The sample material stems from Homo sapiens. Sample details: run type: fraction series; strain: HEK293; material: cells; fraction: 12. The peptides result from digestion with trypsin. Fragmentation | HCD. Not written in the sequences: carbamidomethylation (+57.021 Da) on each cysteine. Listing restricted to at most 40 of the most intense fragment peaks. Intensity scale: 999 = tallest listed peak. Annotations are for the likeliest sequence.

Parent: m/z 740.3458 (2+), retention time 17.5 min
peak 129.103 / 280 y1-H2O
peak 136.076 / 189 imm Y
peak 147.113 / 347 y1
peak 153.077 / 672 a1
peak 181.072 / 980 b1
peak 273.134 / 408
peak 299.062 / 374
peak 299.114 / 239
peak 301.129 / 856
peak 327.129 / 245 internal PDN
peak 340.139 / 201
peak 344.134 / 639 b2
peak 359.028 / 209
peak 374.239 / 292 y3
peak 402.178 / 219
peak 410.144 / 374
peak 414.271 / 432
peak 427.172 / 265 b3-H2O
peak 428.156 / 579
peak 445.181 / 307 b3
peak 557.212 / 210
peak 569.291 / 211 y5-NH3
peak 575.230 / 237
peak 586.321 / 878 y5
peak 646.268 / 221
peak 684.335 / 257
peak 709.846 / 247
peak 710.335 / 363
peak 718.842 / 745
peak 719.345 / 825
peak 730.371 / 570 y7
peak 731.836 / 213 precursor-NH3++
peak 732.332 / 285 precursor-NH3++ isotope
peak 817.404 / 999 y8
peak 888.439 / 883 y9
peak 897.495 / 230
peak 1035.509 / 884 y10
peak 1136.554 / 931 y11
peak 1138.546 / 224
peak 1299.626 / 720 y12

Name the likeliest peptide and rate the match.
{"[+43.0058]-HYTFASGSPDNIK": "99%"}

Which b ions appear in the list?
b1, b2 and b3.